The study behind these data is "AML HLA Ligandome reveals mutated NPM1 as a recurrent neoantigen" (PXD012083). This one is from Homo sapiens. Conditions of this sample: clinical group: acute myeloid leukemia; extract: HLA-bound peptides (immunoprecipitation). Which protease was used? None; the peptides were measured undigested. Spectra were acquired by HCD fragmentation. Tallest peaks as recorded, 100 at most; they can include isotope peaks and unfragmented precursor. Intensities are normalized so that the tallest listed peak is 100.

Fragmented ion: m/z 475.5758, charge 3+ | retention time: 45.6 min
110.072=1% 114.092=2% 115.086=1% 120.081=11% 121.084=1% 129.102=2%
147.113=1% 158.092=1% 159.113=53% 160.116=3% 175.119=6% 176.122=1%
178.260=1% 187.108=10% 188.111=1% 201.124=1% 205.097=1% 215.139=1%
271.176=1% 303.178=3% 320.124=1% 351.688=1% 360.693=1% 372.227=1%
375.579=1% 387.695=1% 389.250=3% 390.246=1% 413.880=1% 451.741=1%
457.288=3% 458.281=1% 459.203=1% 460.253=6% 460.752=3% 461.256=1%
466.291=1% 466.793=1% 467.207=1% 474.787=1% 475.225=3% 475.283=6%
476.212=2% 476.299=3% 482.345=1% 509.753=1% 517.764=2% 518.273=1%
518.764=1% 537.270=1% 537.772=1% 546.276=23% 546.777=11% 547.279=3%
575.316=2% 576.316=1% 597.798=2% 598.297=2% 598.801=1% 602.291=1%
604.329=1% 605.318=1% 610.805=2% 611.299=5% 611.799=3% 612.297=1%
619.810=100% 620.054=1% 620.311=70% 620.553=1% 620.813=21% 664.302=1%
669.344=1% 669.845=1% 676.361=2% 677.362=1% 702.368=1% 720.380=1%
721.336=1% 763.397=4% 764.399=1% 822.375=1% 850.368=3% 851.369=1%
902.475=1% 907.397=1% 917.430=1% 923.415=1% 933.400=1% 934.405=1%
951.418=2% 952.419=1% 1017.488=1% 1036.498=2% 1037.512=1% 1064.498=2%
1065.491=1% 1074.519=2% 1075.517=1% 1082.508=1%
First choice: SVFGDRSTGETIR
ID confidence: 99%
Monoisotopic mass: 1423.7056 Da
Explained intensity: 85%
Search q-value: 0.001
Neutral mass: 1423.706 Da
Order taken from the database: G9-E10, T11-I12
Fragment annotation:
175.119,y1
389.250,y3
575.316,y5
676.361,y6
763.397,y7
460.253,y8^2
517.764,y9^2
546.276,y10^2
619.810,y11^2
669.344,y12^2
187.108,b2
158.092,y1-NH3
271.176,y2-NH3
372.227,y3-NH3
902.475,y8-NH3
451.741,y8-NH3^2
1017.488,y9-NH3
1074.519,y10-NH3
537.270,y10-H2O^2
610.805,y11-H2O^2
611.299,y11-NH3^2
159.113,a2
205.097,internal FG
215.139,internal TI
320.124,internal FGD
120.081,Imm-F
121.084,Imm-F 13C
160.116,a2 13C
176.122,y1 13C
188.111,b2 13C
460.752,y8^2 13C
461.256,y8^2 13C2
537.772,y10-H2O^2 13C
546.777,y10^2 13C
547.279,y10^2 13C2
576.316,y5 13C
611.799,y11-NH3^2 13C
612.297,y11-NH3^2 13C2
620.311,y11^2 13C
620.813,y11^2 13C2
669.845,y12^2 13C
677.362,y6 13C
764.399,y7 13C
1075.517,y10-NH3 13C